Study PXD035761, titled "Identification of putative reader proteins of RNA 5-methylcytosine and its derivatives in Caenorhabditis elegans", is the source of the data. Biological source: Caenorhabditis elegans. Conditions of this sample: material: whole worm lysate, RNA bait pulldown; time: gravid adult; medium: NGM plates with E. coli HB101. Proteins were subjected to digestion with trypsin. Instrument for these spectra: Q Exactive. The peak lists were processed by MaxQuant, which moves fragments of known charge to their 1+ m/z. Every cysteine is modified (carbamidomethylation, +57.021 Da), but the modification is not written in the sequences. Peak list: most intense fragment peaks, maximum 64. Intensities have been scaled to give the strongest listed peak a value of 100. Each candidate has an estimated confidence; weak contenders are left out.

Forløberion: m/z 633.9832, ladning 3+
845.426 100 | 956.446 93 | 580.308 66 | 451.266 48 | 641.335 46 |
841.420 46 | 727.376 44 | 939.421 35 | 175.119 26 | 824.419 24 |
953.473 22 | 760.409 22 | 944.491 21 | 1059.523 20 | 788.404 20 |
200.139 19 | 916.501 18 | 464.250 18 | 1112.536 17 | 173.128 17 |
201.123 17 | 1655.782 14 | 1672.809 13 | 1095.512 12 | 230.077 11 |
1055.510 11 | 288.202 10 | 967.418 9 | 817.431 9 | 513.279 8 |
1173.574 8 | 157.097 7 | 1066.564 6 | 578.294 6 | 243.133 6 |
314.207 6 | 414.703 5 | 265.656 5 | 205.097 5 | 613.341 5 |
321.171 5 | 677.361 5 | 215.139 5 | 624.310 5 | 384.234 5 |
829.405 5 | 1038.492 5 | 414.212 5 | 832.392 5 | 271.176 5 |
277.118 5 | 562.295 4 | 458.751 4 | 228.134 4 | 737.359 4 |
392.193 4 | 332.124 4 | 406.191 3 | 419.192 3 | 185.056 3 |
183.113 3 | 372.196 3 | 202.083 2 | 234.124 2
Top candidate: NLREQFGVDNFEYLR
Match probability: 99%
Theoretical neutral mass: 1898.9275 Da
Bond coverage: 13 of 14
From protein: 1-phosphatidylinositol-5-phosphate 4-kinase (ppk-2, Q9BL73)
Order taken from the database: N1-L2
Ion assignments: 157.097 -> internal-GV, 175.119 -> y_1, 200.139 -> a_2, 202.083 -> internal-DN-CO, 205.097 -> internal-FG, 228.134 -> b_2, 230.077 -> internal-DN, 271.176 -> y_2-NH3, 277.118 -> internal-FE, 288.202 -> y_2, 321.171 -> b_5++, 384.234 -> b_3, 414.212 -> b_7-H2O++, 414.703 -> b_7-NH3++, 419.192 -> internal-FGVD, 451.266 -> y_3, 513.279 -> b_4, 562.295 -> y_4-H2O, 580.308 -> y_4, 613.341 -> a_5, 624.310 -> b_5-NH3, 641.335 -> b_5, 727.376 -> y_5, 760.409 -> a_6, 788.404 -> b_6, 817.431 -> a_7, 841.420 -> y_6, 845.426 -> b_7, 916.501 -> a_8, 939.421 -> y_7-NH3, 944.491 -> b_8, 956.446 -> y_7, 1038.492 -> y_8-NH3, 1055.510 -> y_8, 1059.523 -> b_9, 1095.512 -> y_9-NH3, 1112.536 -> y_9, 1173.574 -> b_10, 1655.782 -> y_13-NH3, 1672.809 -> y_13